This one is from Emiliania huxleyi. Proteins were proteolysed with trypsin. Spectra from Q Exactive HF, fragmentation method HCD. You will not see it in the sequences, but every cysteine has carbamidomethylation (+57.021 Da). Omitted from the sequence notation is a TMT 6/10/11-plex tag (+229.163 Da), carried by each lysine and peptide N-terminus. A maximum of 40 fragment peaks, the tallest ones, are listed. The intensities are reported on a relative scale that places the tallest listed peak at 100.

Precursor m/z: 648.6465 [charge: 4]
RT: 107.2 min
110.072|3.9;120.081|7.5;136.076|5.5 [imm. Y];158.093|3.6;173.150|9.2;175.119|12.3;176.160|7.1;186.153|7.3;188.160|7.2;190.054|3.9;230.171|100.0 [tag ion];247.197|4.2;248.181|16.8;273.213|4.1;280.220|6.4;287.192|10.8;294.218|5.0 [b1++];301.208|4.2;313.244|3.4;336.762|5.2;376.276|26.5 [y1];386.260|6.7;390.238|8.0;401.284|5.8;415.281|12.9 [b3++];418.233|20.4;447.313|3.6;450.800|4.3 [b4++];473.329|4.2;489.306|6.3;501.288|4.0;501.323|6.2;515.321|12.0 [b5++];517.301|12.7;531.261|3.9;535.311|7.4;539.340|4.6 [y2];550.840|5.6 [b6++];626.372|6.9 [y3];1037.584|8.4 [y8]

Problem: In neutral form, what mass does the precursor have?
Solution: Applying (m/z − 1.00728) × 4 yields 2590.557 Da.

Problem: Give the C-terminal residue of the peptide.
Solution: K, lysine.

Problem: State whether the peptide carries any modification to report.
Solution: Negative.

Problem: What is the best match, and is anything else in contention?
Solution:
- KLEAEAPKPSGGLSYK (high, 99%)